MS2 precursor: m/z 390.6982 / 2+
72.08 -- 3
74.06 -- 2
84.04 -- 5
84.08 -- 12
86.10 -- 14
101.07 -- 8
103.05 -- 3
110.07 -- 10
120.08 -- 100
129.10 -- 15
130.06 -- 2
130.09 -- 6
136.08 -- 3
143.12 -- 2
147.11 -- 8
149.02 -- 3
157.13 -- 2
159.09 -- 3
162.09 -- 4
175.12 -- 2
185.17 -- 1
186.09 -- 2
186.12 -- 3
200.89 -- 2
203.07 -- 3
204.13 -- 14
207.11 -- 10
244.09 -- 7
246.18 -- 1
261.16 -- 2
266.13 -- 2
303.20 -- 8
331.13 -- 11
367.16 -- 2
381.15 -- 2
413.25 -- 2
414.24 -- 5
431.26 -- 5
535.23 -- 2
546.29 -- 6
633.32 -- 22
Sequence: FSDQVGK, near certain, 99%
Mods: none | Elemental formula: C34H53N9O12 | Theoretical neutral mass: 779.3814 Da | Precursor error: +0.6 ppm | Intensity explained: 79% | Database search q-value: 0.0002 | Neutral mass: 779.382 Da
Peak identities:
72.08	V immonium
84.04	Q-NH3 immonium
84.08	K-NH3 immonium
101.07	Q immonium
120.08	F immonium
129.10	y1-H2O
130.09	y1-NH3
147.11	y1
186.12	y2-H2O
203.07	int. SD
204.13	y2
207.11	a2
244.09	int. DQ
303.20	y3
331.13	int. SDQ
413.25	y4-H2O
414.24	y4-NH3
431.26	y4
546.29	y5
633.32	y6

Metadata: organism=Toxoplasma gondii ME49. Sample details: strain: ME49; extract: in-gel tryptic digest. The peptides come from proteins digested with trypsin. The mass spectrometer was Orbitrap Eclipse.